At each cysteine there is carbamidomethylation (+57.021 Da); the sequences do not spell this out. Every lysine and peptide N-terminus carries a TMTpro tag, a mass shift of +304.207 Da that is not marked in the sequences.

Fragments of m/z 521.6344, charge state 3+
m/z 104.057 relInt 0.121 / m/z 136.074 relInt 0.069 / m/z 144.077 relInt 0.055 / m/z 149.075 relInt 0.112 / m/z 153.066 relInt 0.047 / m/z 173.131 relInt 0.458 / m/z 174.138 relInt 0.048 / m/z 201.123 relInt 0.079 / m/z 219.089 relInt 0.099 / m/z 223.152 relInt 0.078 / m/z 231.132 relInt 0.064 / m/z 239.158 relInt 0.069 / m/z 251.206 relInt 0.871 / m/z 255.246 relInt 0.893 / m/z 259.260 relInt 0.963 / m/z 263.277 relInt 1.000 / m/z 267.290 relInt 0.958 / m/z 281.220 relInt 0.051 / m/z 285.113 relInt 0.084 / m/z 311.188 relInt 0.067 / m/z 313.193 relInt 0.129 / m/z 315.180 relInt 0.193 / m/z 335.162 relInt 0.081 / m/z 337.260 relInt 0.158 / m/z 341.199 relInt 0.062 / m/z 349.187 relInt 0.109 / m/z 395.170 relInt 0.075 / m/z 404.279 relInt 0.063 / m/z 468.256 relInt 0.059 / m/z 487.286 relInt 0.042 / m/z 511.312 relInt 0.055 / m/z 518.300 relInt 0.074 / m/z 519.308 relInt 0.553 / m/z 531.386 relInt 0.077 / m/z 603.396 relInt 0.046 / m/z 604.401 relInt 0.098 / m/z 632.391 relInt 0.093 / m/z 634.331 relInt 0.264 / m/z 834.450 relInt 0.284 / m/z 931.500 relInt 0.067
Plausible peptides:
1) VDIPSLMQSIR - very high, 99%
Mods: only the fixed ones | Molecular formula: C62[13C]7H120N16[15N]2O20S | Monoisotopic mass: 1561.8823 Da | Precursor error: -0.6 ppm | Backbone bonds with an ion: 5 of 10 | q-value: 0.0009 | Species: Cricetulus griseus | Precursor neutral mass: 1561.881 Da | Order not fixed by the main ion series: S5-L6, M7-R11
Identified fragments: 634.331 (y5), 834.450 (y7), 931.500 (y8), 404.279 (b1), 519.308 (b2), 632.391 (b3), 604.401 (a3)

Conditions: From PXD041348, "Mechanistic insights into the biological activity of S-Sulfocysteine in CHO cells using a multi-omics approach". The sample comes from Cricetulus griseus. Experimental condition: run type: fraction series; strain: CHO-K1 GS; material: cells; extract: tryptic peptides, high pH reversed-phase fraction; fraction: fraction 4. Proteins were proteolysed with trypsin. Note that the instrument was timsTOF Pro.